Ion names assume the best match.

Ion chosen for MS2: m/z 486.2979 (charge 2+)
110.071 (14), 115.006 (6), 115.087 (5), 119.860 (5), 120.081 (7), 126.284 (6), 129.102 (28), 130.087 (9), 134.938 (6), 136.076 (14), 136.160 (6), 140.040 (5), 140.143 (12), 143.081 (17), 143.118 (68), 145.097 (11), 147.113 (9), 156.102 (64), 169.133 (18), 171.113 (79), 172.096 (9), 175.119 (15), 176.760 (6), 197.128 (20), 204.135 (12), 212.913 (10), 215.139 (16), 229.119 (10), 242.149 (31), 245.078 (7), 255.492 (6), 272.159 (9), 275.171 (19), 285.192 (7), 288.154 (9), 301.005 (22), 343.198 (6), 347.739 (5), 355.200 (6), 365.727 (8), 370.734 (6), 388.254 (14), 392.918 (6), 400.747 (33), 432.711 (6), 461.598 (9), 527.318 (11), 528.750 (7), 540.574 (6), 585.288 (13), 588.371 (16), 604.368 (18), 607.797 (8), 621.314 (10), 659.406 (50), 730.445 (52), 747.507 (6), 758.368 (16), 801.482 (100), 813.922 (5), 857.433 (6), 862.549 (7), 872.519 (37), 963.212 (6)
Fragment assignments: y1 at 147.113; y2 at 204.135; y3 at 275.171; y4 at 388.254; y5 at 588.371; y6 at 659.406; y7 at 730.445; y7^2+ at 365.727; y8 at 801.482; y9 at 872.519; b2 at 171.113; b3 at 242.149; y1-18 at 129.102; y1-17 at 130.087; a2 at 143.118; internal-AA-28 at 115.087; internal-AA at 143.081; internal-AK[Lactyl] at 272.159; internal-AAK[Lactyl] at 343.198
Candidate: VAAAAK[Lactyl]LAGK (highly likely)
Modifications: lactylation on K6 | Molecular formula: C43H78N12O13 | Calculated mass: 970.5811 Da | Intensity explained: 53%

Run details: The sample was sourced from Frankliniella sp. BIOUG14947-G11. Sample conditions: material: whole insect; extract: anti-lactyllysine immunoaffinity enrichment. The protease here was trypsin. Mass spectrometer: Q Exactive HF. Fragmentation method: HCD.